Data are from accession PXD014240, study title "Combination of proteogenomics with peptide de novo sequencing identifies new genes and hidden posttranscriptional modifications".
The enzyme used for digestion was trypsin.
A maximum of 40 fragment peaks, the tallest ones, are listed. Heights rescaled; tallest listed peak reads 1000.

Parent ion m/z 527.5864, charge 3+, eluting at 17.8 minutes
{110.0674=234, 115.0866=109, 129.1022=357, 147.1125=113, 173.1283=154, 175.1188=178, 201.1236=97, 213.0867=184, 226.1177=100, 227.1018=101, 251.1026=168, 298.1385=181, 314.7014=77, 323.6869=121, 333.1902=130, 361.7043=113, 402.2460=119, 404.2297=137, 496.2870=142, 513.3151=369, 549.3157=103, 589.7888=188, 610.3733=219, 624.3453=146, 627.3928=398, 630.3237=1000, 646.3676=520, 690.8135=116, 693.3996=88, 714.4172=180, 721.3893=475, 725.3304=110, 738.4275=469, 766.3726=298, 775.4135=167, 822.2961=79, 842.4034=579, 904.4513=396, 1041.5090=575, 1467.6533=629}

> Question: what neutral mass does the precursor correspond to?
Using (m/z − 1.00728) × 3, the mass is 1579.737 Da.

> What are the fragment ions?
y1 (175.1188), y3 (402.2460), y4 (549.3157), y5 (646.3676), y5²⁺ (323.6869), y6 (775.4135), y7 (904.4513), y8 (1041.5090), y9²⁺ (589.7888), y11²⁺ (690.8135), y12 (1467.6533), b2 (201.1236), y12-H2O²⁺ (725.3304), a2 (173.1283)

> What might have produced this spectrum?
LSSDHHEEPFLNR
Probability correct: 0.99

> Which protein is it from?
Ras-GAP domain-containing protein (SMACR_02368, A0A8S8ZSU8), residues 851 to 863.

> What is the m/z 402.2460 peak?
Ion y3 is the peak at m/z 402.2460: the last 3 residues (LNR), charge 1+.

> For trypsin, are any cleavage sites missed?
Missed cleavages: none.

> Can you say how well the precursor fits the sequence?
Compared with the calculated m/z (527.5866), the error amounts to -0.3 ppm.